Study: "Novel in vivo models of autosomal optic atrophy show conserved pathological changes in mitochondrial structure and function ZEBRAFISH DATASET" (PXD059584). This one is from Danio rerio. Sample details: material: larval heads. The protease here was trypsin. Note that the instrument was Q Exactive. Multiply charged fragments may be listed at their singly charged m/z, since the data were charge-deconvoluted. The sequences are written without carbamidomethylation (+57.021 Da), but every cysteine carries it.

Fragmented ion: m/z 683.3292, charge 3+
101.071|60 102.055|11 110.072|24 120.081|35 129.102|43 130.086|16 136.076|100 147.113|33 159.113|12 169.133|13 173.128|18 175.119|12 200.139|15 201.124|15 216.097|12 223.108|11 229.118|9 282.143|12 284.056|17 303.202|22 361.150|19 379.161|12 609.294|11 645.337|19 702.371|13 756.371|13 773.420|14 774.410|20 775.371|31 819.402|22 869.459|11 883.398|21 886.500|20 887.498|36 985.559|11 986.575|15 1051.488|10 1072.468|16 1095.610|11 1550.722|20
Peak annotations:
147.113 y_1 +K
609.294 y_6
756.371 y_7 +F
1072.468 y_10 +SND
775.371 y_15²⁺
129.102 y_1-H2O
130.086 y_1-NH3
200.139 a_3
282.143 internal PPS
101.071 immonium Q
120.081 immonium F
136.076 immonium Y
Likeliest peptide: IGGDGVPPSPVSNDFGYGGQK (very likely, 90%)
Explained intensity: 46%
Bonds covered: 5 of 20
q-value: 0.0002